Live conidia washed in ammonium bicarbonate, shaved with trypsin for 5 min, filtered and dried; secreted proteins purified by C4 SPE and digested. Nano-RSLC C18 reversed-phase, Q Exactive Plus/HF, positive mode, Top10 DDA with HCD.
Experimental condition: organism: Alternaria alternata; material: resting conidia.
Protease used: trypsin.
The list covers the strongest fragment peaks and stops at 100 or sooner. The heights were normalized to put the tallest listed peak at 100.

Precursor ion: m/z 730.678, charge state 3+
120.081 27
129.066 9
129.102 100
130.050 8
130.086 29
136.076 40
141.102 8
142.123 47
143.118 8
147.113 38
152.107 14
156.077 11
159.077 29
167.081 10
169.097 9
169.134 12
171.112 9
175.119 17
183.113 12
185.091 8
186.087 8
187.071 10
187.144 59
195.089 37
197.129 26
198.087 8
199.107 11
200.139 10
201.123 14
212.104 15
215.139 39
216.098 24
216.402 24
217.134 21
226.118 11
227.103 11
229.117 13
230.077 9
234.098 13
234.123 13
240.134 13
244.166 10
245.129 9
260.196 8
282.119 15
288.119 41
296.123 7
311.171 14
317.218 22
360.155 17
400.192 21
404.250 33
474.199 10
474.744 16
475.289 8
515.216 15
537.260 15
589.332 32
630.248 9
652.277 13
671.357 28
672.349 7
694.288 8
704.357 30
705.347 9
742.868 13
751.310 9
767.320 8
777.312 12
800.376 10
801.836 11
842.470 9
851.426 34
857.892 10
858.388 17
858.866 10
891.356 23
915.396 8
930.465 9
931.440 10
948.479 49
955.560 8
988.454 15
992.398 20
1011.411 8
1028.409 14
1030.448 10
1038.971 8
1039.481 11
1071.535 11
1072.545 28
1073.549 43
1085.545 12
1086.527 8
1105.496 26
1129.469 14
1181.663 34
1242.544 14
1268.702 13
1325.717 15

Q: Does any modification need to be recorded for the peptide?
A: No modifications to list.

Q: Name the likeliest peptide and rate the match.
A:
1. ITNFDDGRADHPFDNASGLK (confidence 0.99)

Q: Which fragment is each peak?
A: 129.102 is y1-H2O; 187.144 is a2; 948.479 is y9; 215.139 is b2; 147.113 is y1; 851.426 is y8; 404.250 is y4; 589.332 is y6; 704.357 is y7; 130.086 is y1-NH3; 120.081 is immonium F; 197.129 is b2-H2O; 1105.496 is b10; 216.098 is int ASG; 317.218 is y3; 400.192 is int DGRA; 360.155 is int PFD; 858.388 is b15²⁺; 474.744 is y9²⁺; 988.454 is y18²⁺; 311.171 is b3-H2O; 1242.544 is b11; 742.868 is y14²⁺; 1085.545 is y10; 1039.481 is y19²⁺ isotope; 1030.448 is y19-NH3²⁺; 474.199 is int PFDN; 931.440 is y17²⁺; 857.892 is y16²⁺; 800.376 is y15²⁺; 705.347 is y13-H2O²⁺; 930.465 is y9-H2O; 198.087 is int ASG-H2O; 475.289 is y5; 260.196 is y2; 1038.971 is y19²⁺

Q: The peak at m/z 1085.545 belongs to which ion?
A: m/z 1085.545, ion y10, the last 10 residues (HPFDNASGLK), charge 1+.

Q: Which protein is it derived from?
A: Peroxisomal hydratase-dehydrogenase-epimerase (AA0117_g11617, A0A4V1WQ64, Alternaria alternata), residues 570 to 589; the same sequence is also encoded elsewhere (other genes: 1).

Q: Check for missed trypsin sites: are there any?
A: Missed after R8; count 1.

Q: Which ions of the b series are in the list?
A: b2, b10, b11 and b15.